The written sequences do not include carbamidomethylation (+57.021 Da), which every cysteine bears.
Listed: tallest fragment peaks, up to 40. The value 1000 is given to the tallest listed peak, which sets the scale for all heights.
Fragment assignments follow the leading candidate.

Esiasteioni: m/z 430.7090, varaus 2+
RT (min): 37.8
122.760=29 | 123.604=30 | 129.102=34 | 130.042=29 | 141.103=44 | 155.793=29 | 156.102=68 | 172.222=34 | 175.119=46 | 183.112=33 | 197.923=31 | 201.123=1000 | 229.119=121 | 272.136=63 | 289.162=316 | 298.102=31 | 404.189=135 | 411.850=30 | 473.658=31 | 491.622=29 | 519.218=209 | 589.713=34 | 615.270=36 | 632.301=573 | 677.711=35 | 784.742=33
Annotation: 175.119 (y1), 201.123 (a2), 229.119 (b2), 272.136 (y2-NH3), 289.162 (y2), 404.189 (y3), 519.218 (y4), 615.270 (y5-NH3), 632.301 (y5)
Peptide call: DILDDNR (99%)
Mods: none
Formula: C34H57N11O15
Cleavages seen: 5 of 6
Neutral mass: 859.403 Da
Residues the ladder does not order: D1-I2

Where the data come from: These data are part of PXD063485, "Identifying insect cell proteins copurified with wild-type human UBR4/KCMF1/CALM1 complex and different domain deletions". Biological source: Trichoplusia ni. Enzyme: Asp-N. Mass spectrometer Orbitrap Exploris 480, fragmentation HCD.